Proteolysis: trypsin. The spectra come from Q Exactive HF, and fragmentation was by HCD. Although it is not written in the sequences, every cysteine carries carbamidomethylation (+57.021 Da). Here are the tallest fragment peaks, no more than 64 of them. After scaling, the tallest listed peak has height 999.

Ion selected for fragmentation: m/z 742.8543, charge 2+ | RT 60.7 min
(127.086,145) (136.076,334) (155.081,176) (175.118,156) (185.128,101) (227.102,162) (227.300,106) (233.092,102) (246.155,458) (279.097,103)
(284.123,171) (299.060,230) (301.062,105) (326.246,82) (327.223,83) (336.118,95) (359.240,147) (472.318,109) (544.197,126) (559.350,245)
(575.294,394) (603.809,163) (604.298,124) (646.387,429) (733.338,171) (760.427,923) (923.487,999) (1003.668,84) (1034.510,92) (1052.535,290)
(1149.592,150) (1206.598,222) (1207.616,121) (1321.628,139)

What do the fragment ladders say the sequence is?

A precursor at m/z 742.8543 with charge 2+ means a neutral mass of 1483.694 Da.

y ions in order from the C-terminus, measured from water plus a proton (19.018):
y1 175.118: +156.100 = R
y2 246.155: +71.037 = A
y3 359.240: +113.085 = L/I
y4 472.318: +113.078 = L/I
y5 559.350: +87.032 = S
y6 646.387: +87.037 = S
y7 760.427: +114.040 = N
y8 923.487: +163.060 = Y
y9 1052.535: +129.048 = E
y10 1149.592: +97.057 = P
y11 1206.598: +57.006 = G
y12 1321.628: +115.030 = D
From the end of the y ladder to the whole peptide (MH+): 163.07 = Y

b ions: N-terminus first, starting mass one proton (1.007):
b2 279.097: +278.090 = a gap, perhaps D + Y, or F + M, or M + M(+15.99)
b3 336.118: +57.021 = G

YDGPEYNSSLIAR is the matched peptide, and its calculated mass is 1483.694 Da. Telling L from I takes more than these masses.

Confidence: firm, 99%
Fragment ions: GP-CO internal = 127.09, Imm-Y = 136.08, GP internal = 155.08, y1+ = 175.12, IA internal = 185.13, PE internal = 227.10, y2+ = 246.16, b2+ = 279.10, GPE internal = 284.12, b3+ = 336.12, y3+ = 359.24, y4+ = 472.32, b5-H2O+ = 544.20, y5+ = 559.35, y10++ = 575.29, y11++ = 603.81, y6+ = 646.39, y7+ = 760.43, y8+ = 923.49, y9-H2O+ = 1034.51, y9+ = 1052.54, y10+ = 1149.59, y11+ = 1206.60, y12+ = 1321.63